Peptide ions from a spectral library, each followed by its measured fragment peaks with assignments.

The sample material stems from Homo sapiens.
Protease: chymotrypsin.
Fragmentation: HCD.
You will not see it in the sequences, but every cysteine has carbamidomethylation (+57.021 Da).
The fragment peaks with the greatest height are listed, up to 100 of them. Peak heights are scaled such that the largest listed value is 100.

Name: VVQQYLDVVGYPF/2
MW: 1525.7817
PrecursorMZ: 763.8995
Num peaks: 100
129.103 4
133.032 4
136.076 15 immonium Y
143.118 2
148.516 2
150.059 13
155.082 2
159.092 2
166.087 4 y1
171.150 3 a2
173.092 2
178.314 18
182.082 2
185.165 30
187.108 3
188.071 3
197.129 2
199.144 2 b2
200.140 2
201.124 3
205.098 2
213.160 12
215.103 2
215.139 3
217.083 2
217.134 2
228.135 3
229.119 2
229.155 3
231.098 2
240.160 3
241.083 3
243.134 4
249.127 2
257.125 3
259.093 8
263.140 100 y2
284.125 4
290.187 3
312.156 2
327.203 2 b3
330.131 2
332.110 6
340.151 2
342.203 4
356.194 2 internal-VQQ
358.162 5
372.177 3
397.209 3
397.701 2
403.146 2
403.163 2
419.230 2 internal-VVGY
420.189 2 internal-QQY
443.251 2
455.263 3 b4
457.231 2
471.246 7
479.288 2
503.215 2
516.246 2
570.315 3
601.301 2 b5-NH3
602.285 2
617.316 2
618.326 5 b5
621.278 2
628.320 2
632.341 2
647.724 2
648.300 2
718.378 2
726.760 2
730.342 2
731.409 3 b6
735.266 4
735.766 4
747.368 3
780.897 2
828.425 2 b7-H2O
829.412 3 b7-NH3
837.381 5
846.436 11 b7
908.521 4
927.495 2 b8-H2O
945.505 9 b8
950.464 5
954.296 2
997.428 2
1002.525 3
1045.579 2
1067.383 2
1068.383 2
1073.514 2
1101.593 4 b10
1138.419 2
1165.589 2
1208.687 2
1300.638 2
1470.523 3
Confidence: firm

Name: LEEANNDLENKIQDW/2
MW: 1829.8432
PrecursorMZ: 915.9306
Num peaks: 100
159.092 23 immonium W
188.071 28
205.098 45 y1
215.140 58 a2
226.083 6 internal-EN-H2O
226.119 7
229.155 23
242.151 14 internal-IQ
243.135 100 b2
243.145 10 internal-NK
244.094 27 internal-EN
259.093 9 internal-EE
274.120 7
285.088 6
295.130 6
297.121 5 internal-EAN-H2O
300.172 8
302.115 12 y2-H2O
312.120 5 internal-EEA-H2O
315.131 6 internal-EAN
320.125 75 y2
330.131 12 internal-EEA
357.178 12 internal-LEN
372.178 45 b3
415.159 6 internal-ANND
430.174 44 y3-H2O
431.158 15 y3-NH3
443.216 19 b4
448.185 33 y3
467.263 6
468.247 5
484.206 5
484.290 6 internal-NKIQ
485.274 17 internal-LENK
526.192 10
540.232 6 b5-NH3
544.202 8
544.242 6 y4-NH3
557.259 10 b5
561.269 8 y4
598.358 8
599.317 13
613.333 8
627.290 6 b11-NH3++
654.276 9 b6-NH3
660.302 11
670.286 18
671.302 9 b6
678.347 7
688.297 26
689.364 25 y5
713.386 8
726.417 7
728.360 13
751.293 8
752.278 9
768.319 6 b7-H2O
769.304 19 b7-NH3
786.330 21 b7
786.382 5 y6-NH3
803.408 41 y6
813.887 8 b14++
827.429 7
841.445 16
882.389 13 b8-NH3
898.427 16
899.416 13 b8
907.423 8 parent-NH3++
932.451 38 y7
941.472 9
956.475 10
1011.434 12 b9-NH3
1012.510 9
1028.459 11 b9
1045.535 28 y8
1069.531 7
1070.521 10
1123.543 8
1140.569 6
1141.556 12
1160.562 24 y9
1184.559 11
1252.588 7 b11-H2O
1253.575 11 b11-NH3
1255.594 10
1257.587 7 y10-NH3
1269.611 9
1270.601 21 b11
1274.606 23 y10
1365.670 11 b12-H2O
1366.658 20 b12-NH3
1371.626 9 y11-NH3
1383.681 44 b12
1388.649 27 y11
1442.663 5 y12-NH3
1459.686 19 y12
1494.716 7 b13-NH3
1511.739 19 b13
1588.729 9 y13
1626.766 6 b14
Confidence: firm

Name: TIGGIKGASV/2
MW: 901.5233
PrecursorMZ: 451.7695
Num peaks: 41
101.071 5
118.087 2 y1
120.081 1
129.103 20
136.076 3
142.123 3
143.118 3
156.077 3
166.087 14
169.134 1
187.145 100 a2
205.119 2 y2
215.140 12 b2
228.135 1 internal-IGG
230.085 4
242.187 2 internal-IK
247.112 4
249.160 2
257.162 1 internal-KGA
326.183 1
328.199 2
344.194 1 internal-KGAS
352.134 3
356.194 1
356.230 3 internal-GGIK
387.204 2
395.241 2
413.252 4
443.263 1
456.294 3
461.273 10 y5
484.289 13
510.269 1
553.311 2
571.322 7
574.358 1 y6
589.332 1
625.296 1
631.379 2 y7
670.390 4 y8-H2O
688.400 37 y8
Confidence: firm

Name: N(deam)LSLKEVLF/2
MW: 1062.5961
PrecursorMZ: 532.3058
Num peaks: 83
120.081 49 immonium F
129.102 9
131.049 1
132.102 2
141.103 2
148.513 2
149.060 2
156.102 1
166.087 90 y1
173.129 4
178.312 12
178.318 7
183.113 5
184.097 1
185.165 2
187.144 1
188.071 1
197.165 2
201.124 100 a2
229.119 24 b2
229.155 1
240.135 1 internal-KE-H2O
242.187 2 internal-LK
258.145 2 internal-KE
279.171 16 y2
298.140 10 b3-H2O
316.151 12 b3
324.192 1 internal-EVL-H2O
329.219 4 internal-SLK
339.204 1 internal-KEV-H2O
342.203 5 internal-EVL
347.136 1
353.219 1 internal-LKE-H2O
357.214 7 internal-KEV
370.221 1
371.229 3 internal-LKE
379.227 2
383.230 3
401.240 1 a4
411.225 9 b4-H2O
425.276 1
426.764 3
429.235 4 b4
440.251 3
442.303 4 internal-LSLK
446.261 1
452.288 2
458.262 10 internal-SLKE
470.298 24 internal-LKEV
487.727 3
498.294 3
523.719 4
529.336 4 a5
539.319 4 b5-H2O
557.330 30 b5
571.346 3
583.383 7
585.324 1
611.378 2
617.368 1 y5-H2O
635.378 10 y5
642.419 5
652.404 5
668.362 8 b6-H2O
670.414 33
680.398 2
686.373 33 b6
691.817 1
748.461 6 y6
757.446 7 a7
767.431 9 b7-H2O
769.483 1
781.447 1
783.498 1
785.441 65 b7
799.457 5
817.485 2 y7-H2O
835.493 29 y7
853.504 2
862.399 3
870.530 5 a8
880.515 4 b8-H2O
898.525 21 b8
Confidence: firm